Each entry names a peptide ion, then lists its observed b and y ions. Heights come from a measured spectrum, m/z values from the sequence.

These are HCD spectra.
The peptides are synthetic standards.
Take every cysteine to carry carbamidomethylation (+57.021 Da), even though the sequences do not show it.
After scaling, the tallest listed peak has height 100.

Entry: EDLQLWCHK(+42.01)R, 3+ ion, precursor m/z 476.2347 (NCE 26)
175.119/4.0 y1
241.645/1.0 y3(2+)
245.077/7.0 b2
321.661/16.0 y4(2+)
345.224/5.0 y2
414.700/60.0 y5(2+)
471.242/100.0 y6(2+)
482.283/17.0 y3
535.272/33.0 y7(2+)
591.814/23.0 y8(2+)
642.314/29.0 y4
649.327/11.0 y9(2+)
828.393/12.0 y5
941.477/5.0 y6

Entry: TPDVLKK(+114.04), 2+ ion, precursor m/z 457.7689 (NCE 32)
199.108/16.0 b2
261.156/21.0 y1
314.135/16.0 b3
389.251/37.0 y2
407.245/100.0 y6(2+)
413.203/9.0 b4
502.335/40.0 y3
601.403/31.0 y4
716.430/68.0 y5
813.483/13.0 y6

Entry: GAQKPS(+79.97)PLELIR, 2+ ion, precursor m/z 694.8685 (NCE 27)
129.066/11.0 b2
175.119/17.0 y1
257.124/42.0 b3
288.203/4.0 y2
385.219/15.0 b4
401.287/14.0 y3
482.272/4.0 b5
502.762/3.0 y8(2+)
530.330/6.0 y4
566.810/26.0 y9(2+)
630.839/6.0 y10(2+)
649.271/5.0 b6
666.358/4.0 y11(2+)
740.466/45.0 y6
859.407/4.0 b8
988.450/8.0 b9
1004.518/100.0 y8
1101.534/3.0 b10
1132.613/6.0 y9
1214.618/6.0 b11

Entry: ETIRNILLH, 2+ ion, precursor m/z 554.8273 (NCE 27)
156.077/100.0 y1
269.161/21.0 y2
364.208/4.0 b6(2+)
382.245/3.0 y3
420.751/3.0 b7(2+)
490.306/4.0 y8(2+)
500.283/2.0 b4
614.326/2.0 b5
727.410/9.0 b6
840.494/30.0 b7
953.578/73.0 b8

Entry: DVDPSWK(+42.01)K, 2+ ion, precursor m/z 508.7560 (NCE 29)
147.113/9.0 y1
215.103/49.0 b2
295.668/1.0 y4(2+)
317.218/22.0 y2
330.130/18.0 b3
344.195/47.0 y5(2+)
401.708/10.0 y6(2+)
503.298/14.0 y3
590.330/20.0 y4
687.382/100.0 y5
802.409/43.0 y6

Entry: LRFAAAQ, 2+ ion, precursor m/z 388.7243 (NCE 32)
147.076/82.0 y1
218.114/20.0 y2
270.192/15.0 b2
280.171/2.0 b5(2+)
417.261/7.0 b3
488.298/33.0 b4
559.335/100.0 b5
630.372/50.0 b6

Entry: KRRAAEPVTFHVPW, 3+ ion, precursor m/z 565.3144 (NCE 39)
205.097/17.0 y1
302.150/100.0 y2
356.714/7.0 b6(2+)
401.218/2.0 y3
405.241/2.0 b7(2+)
454.775/4.0 b8(2+)
505.299/13.0 b9(2+)
578.833/37.0 b10(2+)
647.362/41.0 b11(2+)
696.897/4.0 b12(2+)
712.421/3.0 b6
1156.659/6.0 b10